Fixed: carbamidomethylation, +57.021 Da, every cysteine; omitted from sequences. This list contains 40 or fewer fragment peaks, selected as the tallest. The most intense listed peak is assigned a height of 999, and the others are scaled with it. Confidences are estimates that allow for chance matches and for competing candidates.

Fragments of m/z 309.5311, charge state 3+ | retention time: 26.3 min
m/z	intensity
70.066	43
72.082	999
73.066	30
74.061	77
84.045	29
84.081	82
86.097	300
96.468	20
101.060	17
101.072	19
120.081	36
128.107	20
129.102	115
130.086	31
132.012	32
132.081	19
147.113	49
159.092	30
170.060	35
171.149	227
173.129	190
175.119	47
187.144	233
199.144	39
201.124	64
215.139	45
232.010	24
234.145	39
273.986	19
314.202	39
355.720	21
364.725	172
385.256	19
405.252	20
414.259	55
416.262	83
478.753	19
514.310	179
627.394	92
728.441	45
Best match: VVTLNRPK
Estimated probability: 0.99
Mods: none; Molecular formula: C41H75N13O11; Monoisotopic mass: 925.5709 Da; Explained intensity: 85%; Bond coverage: 5 of 7; Observed mass: 925.571 Da; Order not shown by the fragments: N5-P7
Peak assignments:
70.066  immonium P
72.082  immonium V
74.061  y1²⁺
84.081  immonium K-NH3
86.097  immonium L/I
129.102  y1-H2O
130.086  y1-NH3
147.113  y1
171.149  a2
173.129  internal VT-CO
187.144  internal TL-CO
199.144  b2
201.124  internal VT
215.139  internal TL
314.202  y5²⁺
355.720  y6-H2O²⁺
364.725  y6²⁺
405.252  y7-H2O²⁺
414.259  y7²⁺
514.310  y4
627.394  y5
728.441  y6

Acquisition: The study covers Caenorhabditis briggsae and Pristionchus pacificus. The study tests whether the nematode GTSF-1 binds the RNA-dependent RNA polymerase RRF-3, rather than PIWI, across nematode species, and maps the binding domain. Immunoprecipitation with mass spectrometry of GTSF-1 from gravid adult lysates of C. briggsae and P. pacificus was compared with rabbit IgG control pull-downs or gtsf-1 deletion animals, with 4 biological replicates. Sample details: material: whole animals (gravid adults); genotype: wild type; treatment: IgG control (rabbit IgG); time: adult; extract: immunoprecipitation. Digest: trypsin. The fragmentation method was HCD, and the measurements were made on Q Exactive Plus.